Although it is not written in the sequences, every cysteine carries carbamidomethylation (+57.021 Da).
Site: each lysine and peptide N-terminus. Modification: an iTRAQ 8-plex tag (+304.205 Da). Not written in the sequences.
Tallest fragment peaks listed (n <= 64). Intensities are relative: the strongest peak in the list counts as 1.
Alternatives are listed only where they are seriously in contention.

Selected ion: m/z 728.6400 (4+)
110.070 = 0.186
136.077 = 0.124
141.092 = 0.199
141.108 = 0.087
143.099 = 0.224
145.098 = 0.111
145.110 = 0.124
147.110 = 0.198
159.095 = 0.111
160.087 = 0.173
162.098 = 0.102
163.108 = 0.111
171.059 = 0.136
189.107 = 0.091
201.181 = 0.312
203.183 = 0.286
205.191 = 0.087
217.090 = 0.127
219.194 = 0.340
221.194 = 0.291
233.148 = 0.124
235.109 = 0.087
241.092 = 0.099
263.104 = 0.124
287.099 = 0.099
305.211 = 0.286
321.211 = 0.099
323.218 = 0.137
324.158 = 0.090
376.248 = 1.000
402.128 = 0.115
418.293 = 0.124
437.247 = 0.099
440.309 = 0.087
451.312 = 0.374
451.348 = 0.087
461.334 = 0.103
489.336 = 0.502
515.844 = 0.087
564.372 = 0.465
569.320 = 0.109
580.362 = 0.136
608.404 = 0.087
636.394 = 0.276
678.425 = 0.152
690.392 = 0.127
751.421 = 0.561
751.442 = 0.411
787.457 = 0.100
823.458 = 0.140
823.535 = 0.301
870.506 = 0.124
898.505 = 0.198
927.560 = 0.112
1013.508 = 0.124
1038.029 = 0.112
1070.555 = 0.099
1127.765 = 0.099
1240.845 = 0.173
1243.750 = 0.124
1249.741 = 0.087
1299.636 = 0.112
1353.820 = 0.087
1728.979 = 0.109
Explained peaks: [(451.312, "y1"), (515.844, "y3^2"), (564.372, "y4^2"), (1240.845, "y5"), (678.425, "y6^2"), (1728.979, "y9"), (376.248, "b1"), (489.336, "b2"), (636.394, "b3"), (751.421, "b4"), (898.505, "b5"), (461.334, "a2"), (608.404, "a3"), (287.099, "int GND"), (305.211, "whole tag")]
Rank 1: ALFDFNGNDEEDLPFKK
P(correct): 99%
Alternative assignments: n/a
Formula: C112[13C]21H203N30[15N]3O39
Calculated mass: 2910.5532 Da
Error: -7.6 ppm
Matched intensity: 39%
Bond coverage: 11 of 16
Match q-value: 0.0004
Protein's organism: Mus musculus

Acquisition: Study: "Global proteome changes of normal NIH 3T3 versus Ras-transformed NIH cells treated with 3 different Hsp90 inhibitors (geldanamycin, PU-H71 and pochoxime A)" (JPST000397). This one is from Mus musculus. Sample details: material: cultured fibroblast cells; time: 24 h treatment; medium: DMEM with 10% fetal bovine serum; mixed in run: normal NIH-3T3 and Ras-transformed NIH-3T3 cells treated with vehicle (DMSO), geldanamycin, PU-H71 or pochoxime A. For digestion, trypsin was used. The spectra were recorded on TripleTOF 5600.